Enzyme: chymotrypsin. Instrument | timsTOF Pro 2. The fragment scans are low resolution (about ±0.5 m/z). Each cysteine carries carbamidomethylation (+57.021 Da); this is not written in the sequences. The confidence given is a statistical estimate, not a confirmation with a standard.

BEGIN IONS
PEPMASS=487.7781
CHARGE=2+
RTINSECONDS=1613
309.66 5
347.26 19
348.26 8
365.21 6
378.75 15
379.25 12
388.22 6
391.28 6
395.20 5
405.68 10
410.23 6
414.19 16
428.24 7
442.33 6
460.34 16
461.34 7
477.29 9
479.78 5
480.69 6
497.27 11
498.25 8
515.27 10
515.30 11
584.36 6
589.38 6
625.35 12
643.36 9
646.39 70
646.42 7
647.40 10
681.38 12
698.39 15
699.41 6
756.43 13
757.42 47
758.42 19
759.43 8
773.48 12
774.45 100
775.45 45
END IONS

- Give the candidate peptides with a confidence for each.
  SIQGELSKL (confidence 99%)

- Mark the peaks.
  774.45 [y7] | 646.39 [y6] | 757.42 [y7-NH3] | 775.45 [y7 M+1] | 347.26 [y3] | 758.42 [y7-NH3 M+1] | 460.34 [y4] | 698.39 [b7-NH3] | 756.43 [y7-H2O] | 515.30 [b5] | 497.27 [b5-H2O] | 461.34 [y4 M+1] | 442.33 [y4-H2O] | 699.41 [b7-NH3 M+1] | 589.38 [y5]